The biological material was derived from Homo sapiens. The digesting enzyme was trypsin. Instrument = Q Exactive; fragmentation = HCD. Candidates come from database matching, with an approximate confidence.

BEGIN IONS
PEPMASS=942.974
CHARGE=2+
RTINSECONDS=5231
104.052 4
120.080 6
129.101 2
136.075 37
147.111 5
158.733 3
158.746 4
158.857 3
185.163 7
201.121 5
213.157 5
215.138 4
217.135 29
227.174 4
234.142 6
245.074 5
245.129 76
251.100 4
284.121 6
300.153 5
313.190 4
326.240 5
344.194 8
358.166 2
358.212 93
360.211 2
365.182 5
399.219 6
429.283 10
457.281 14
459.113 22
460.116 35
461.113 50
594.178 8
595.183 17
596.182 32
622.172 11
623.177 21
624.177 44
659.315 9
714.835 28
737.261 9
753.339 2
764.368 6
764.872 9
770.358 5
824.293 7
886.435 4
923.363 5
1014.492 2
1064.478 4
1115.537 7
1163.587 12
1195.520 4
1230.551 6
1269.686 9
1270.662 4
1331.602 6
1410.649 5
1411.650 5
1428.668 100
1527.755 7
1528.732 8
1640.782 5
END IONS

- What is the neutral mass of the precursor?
  Using (m/z − 1.00728) × 2, the mass is 1883.933 Da.

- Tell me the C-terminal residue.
  K, lysine.

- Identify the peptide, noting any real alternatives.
  MIIVPTDTQNIFFMSK (confidence 0.99)

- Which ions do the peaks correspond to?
  147.11 → y1
234.14 → y2
365.18 → y3
659.32 → y5
886.44 → y7
1014.49 → y8
1115.54 → y9
1230.55 → y10
1331.60 → y11
1428.67 → y12
714.84 → y12 2+
1527.76 → y13
764.37 → y13 2+
245.13 → b2
358.21 → b3
457.28 → b4
129.10 → y1-H2O
1410.65 → y12-H2O
1411.65 → y12-NH3
217.14 → a2
429.28 → a4
185.16 → int. IV-CO
213.16 → int. IV
227.17 → int. II
326.24 → int. IIV
104.05 → Imm-M
120.08 → Imm-F
764.87 → y13 2+ isotope

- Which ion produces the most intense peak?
  m/z 1428.668 is assigned as y12, that is, the last 12 residues (PTDTQNIFFMSK), charge 1+.